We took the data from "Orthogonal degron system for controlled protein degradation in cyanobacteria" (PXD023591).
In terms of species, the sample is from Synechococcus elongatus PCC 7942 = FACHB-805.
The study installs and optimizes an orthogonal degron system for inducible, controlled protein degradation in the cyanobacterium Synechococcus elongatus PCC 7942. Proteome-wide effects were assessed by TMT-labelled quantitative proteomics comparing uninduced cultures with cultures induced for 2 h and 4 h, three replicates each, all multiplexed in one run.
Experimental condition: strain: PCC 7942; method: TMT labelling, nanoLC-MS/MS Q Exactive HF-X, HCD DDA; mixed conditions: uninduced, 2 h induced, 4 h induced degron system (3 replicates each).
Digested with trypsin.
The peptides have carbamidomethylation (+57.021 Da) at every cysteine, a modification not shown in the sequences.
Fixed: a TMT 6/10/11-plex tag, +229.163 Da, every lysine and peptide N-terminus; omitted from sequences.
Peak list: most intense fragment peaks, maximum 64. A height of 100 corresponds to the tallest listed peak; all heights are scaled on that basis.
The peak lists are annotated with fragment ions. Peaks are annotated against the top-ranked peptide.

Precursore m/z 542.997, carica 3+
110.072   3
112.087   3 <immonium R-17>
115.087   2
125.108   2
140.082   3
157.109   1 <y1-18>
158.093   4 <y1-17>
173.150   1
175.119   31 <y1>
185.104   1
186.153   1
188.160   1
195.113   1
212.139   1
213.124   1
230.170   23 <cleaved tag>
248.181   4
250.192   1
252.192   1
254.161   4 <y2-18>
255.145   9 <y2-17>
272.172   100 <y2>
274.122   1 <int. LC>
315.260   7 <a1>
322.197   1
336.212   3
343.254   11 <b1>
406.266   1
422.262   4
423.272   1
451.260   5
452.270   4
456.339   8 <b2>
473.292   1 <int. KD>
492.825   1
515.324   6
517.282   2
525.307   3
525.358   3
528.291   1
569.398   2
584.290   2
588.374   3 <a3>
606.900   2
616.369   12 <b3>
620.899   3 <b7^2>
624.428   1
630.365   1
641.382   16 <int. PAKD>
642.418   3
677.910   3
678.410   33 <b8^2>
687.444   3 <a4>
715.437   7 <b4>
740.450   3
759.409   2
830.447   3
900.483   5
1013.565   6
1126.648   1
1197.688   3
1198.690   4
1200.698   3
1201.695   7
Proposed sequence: LLCVPAKDPR
Certainty: 99%
Chemical formula: C67[13C]8H129N17[15N]2O18S | Calculated mass: 1625.9693 Da | Intensity explained: 72% | Cleavages seen: 7 of 9 | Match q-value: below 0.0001 | Protein match: Inorganic pyrophosphatase (ppa, Q31NF6) | Location: 104-113 | Neutral mass: 1625.969 Da